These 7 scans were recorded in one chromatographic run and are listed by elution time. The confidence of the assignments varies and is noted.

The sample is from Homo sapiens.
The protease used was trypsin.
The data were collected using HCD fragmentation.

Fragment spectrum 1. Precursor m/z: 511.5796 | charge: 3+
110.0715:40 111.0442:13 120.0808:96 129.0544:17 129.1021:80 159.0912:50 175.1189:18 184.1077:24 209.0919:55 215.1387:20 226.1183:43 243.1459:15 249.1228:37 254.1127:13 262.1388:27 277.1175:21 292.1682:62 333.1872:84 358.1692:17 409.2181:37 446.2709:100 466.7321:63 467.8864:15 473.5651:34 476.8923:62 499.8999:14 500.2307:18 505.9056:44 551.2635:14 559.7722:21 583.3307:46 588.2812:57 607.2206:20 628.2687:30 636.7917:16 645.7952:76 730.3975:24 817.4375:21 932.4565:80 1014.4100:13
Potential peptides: {"NKDGWN[Deamidated]SFHIASR": "confident, 99%"}
Calculated monoisotopic mass: 1531.7168 Da
Explained intensity: 69%
From protein: Ankyrin repeat domain-containing protein 16 (ANKRD16, Q6P6B7)
Observed mass: 1531.717 Da
What each peak is:
ion	m/z
y4	446.2709
immonium F	120.0808
y3	333.1872
y8	932.4565
y11++	645.7952
y8++	466.7321
y5++	292.1682
y10++	588.2812
immonium W	159.0912
y5	583.3307
p-NH3+++	505.9056
b2-NH3	226.1183
immonium H	110.0715
y7++	409.2181
y12+++	473.5651
y6	730.3975
y9++	559.7722
y7	817.4375
y1	175.1189
b3	358.1692
y11-H2O++	636.7917
b2	243.1459
y9-NH3++	551.2635

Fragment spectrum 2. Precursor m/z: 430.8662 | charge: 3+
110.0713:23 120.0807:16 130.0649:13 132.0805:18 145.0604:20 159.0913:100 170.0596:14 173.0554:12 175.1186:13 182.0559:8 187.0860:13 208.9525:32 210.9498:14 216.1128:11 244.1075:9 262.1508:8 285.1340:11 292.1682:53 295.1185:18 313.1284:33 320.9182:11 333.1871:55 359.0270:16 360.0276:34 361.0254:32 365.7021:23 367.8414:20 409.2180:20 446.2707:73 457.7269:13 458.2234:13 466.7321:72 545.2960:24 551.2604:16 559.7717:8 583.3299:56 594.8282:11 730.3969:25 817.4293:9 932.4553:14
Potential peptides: {"DGWN[Deamidated]SFHIASR": "confident, 99%"}
Calculated monoisotopic mass: 1289.5789 Da
Explained intensity: 68%
From protein: Ankyrin repeat domain-containing protein 16 (ANKRD16, Q6P6B7)
Observed mass: 1289.577 Da
What each peak is:
ion	m/z
immonium W	159.0913
y4	446.2707
y8++	466.7321
y5	583.3299
y3	333.1871
y5++	292.1682
y6	730.3969
immonium H	110.0713
y6++	365.7021
a2	145.0604
y7++	409.2180
immonium F	120.0807
y9-NH3++	551.2604
y8	932.4553
y8-NH3++	458.2234
y1	175.1186
y8-H2O++	457.7269
b2	173.0554
internal FH	285.1340
internal GW-CO	216.1128
internal GW	244.1075
y7	817.4293
y2	262.1508
y9++	559.7717

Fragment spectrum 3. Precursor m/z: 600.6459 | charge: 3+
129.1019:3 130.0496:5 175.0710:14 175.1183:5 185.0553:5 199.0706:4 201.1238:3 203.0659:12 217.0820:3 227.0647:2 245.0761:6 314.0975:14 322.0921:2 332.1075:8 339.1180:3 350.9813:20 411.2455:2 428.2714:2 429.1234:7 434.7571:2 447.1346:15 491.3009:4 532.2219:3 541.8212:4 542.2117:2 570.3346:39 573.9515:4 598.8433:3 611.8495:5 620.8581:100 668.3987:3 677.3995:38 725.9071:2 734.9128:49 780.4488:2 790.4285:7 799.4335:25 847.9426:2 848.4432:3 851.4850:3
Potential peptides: {"DSEDITGTLAQQLPRR": "confident, 99%"}
Calculated monoisotopic mass: 1798.9173 Da
Explained intensity: 89%
From protein: Ankyrin repeat domain-containing protein 16 (ANKRD16, Q6P6B7)
Observed mass: 1798.916 Da
What each peak is:
ion	m/z
y11++	620.8581
y13++	734.9128
y10++	570.3346
y12++	677.3995
y14++	799.4335
b4	447.1346
a2	175.0710
b3-H2O	314.0975
b2	203.0659
b3	332.1075
y14-H2O++	790.4285
b4-H2O	429.1234
internal ED	245.0761
y1	175.1183
b2-H2O	185.0553
y11-H2O++	611.8495
internal SE-H2O	199.0706
y8++	491.3009
y9++	541.8212
internal SE	217.0820
y12-H2O++	668.3987
y7-NH3	851.4850
y3-NH3	411.2455
internal ED-H2O	227.0647
y6-NH3	780.4488
y3	428.2714
b5-H2O	542.2117
y13-H2O++	725.9071
y7++	434.7571

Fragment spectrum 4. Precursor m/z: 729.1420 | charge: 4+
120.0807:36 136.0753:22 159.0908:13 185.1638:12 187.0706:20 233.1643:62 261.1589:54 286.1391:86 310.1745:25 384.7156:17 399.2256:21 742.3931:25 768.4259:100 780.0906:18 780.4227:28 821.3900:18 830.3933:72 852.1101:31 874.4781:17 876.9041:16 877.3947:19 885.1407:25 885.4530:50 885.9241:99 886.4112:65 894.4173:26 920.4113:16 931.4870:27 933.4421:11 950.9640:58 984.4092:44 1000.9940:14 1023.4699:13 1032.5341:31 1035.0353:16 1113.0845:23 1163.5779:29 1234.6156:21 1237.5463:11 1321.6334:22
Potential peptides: {"FLVSELGVDVDVRATSTHLTALHYAAK": "possible, 60%"}
Observed mass: 2912.539 Da
What each peak is:
ion	m/z
a2	233.1643
b2	261.1589
immonium F	120.0807
y24+++	852.1101
y22+++ isotope	780.4227
y21+++	742.3931
y25+++	885.1407
y21++	1113.0845
immonium Y	136.0753
internal ELGV	399.2256
y22+++	780.0906
y8	874.4781
y19++	1035.0353

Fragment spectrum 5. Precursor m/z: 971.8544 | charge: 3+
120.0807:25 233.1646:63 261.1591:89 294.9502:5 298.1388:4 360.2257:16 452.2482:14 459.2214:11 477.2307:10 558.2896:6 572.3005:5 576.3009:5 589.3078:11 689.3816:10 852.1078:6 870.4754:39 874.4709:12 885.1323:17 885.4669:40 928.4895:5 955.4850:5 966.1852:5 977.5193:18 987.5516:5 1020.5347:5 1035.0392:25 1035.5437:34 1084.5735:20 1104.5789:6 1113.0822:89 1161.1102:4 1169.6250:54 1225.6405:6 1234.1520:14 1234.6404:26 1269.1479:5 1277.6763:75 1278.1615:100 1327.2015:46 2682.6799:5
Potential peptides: {"FLVSELGVDVDVRATSTHLTALHYAAK": "confident, 99%"}
Calculated monoisotopic mass: 2912.5396 Da
Explained intensity: 82%
From protein: Ankyrin repeat domain-containing protein 16 (ANKRD16, Q6P6B7)
Observed mass: 2912.541 Da
What each peak is:
ion	m/z
b2	261.1591
y21++	1113.0822
y24++	1277.6763
a2	233.1646
y22++	1169.6250
y25++	1327.2015
y25+++ isotope	885.4669
y16++	870.4754
y19++ isotope	1035.5437
immonium F	120.0807
y19++	1035.0392
y20++	1084.5735
y18++	977.5193
y25+++	885.1323
b3	360.2257
y4	452.2482
y23++	1234.1520
y8	874.4709
y5	589.3078
b6	689.3816
b5-H2O	558.2896
y24+++	852.1078
y23-NH3++	1225.6405
y21-NH3++	1104.5789
y9	987.5516
b18-NH3++	955.4850
b5	576.3009
b19++	1020.5347
y24-NH3++	1269.1479
p-NH3+++	966.1852
y22-NH3++	1161.1102

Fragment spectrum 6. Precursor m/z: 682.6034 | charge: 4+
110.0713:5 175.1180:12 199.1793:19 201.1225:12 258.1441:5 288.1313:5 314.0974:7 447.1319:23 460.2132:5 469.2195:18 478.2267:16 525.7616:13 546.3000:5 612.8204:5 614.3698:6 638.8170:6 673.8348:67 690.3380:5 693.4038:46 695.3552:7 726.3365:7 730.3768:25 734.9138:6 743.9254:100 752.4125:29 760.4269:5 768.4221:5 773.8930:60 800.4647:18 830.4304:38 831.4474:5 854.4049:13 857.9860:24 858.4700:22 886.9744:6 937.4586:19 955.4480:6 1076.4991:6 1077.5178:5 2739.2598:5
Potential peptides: {"EGHTSTIQTLLSLGADINSKDEKNR": "probable, 90%"}
Calculated monoisotopic mass: 2726.3835 Da
Explained intensity: 45%
From protein: Ankyrin repeat domain-containing protein 16 (ANKRD16, Q6P6B7)
Observed mass: 2726.384 Da
What each peak is:
ion	m/z
y12++	673.8348
y14++	773.8930
y15++	830.4304
y13++	730.3768
b9-H2O++	469.2195
b9++	478.2267
b10-H2O++	525.7616
b8	854.4049
internal LS	201.1225
y1	175.1180
b7	726.3365
b9	955.4480
y16++	886.9744
y21+++	768.4221
immonium H	110.0713
internal EK	258.1441
y4	546.3000

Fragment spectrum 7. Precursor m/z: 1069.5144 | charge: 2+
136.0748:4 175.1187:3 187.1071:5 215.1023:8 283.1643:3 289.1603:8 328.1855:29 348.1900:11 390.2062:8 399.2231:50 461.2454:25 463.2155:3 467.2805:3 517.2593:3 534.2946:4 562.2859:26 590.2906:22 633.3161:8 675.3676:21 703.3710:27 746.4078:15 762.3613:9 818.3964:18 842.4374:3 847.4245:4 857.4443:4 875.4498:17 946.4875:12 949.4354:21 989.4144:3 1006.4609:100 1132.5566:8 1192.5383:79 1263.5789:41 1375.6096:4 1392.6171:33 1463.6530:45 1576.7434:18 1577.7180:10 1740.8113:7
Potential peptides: {"DVLAYLAEAWGMDIEATNR": "confident, 99%"}
Calculated monoisotopic mass: 2137.0150 Da
Explained intensity: 92%
From protein: Ankyrin repeat domain-containing protein 16 (ANKRD16, Q6P6B7)
Observed mass: 2137.014 Da
What each peak is:
ion	m/z
y9	1006.4609
y10	1192.5383
b4	399.2231
y13	1463.6530
y11	1263.5789
y12	1392.6171
b3	328.1855
y6	703.3710
b5	562.2859
y4	461.2454
y5	590.2906
b6	675.3676
y8	949.4354
y7	818.3964
y14	1576.7434
b8	875.4498
b7	746.4078
b9	946.4875
internal LAY	348.1900
y3	390.2062
b2	215.1023
b10	1132.5566
y2	289.1603
a2	187.1071
immonium Y	136.0748
b8-H2O	857.4443
a5	534.2946
y1	175.1187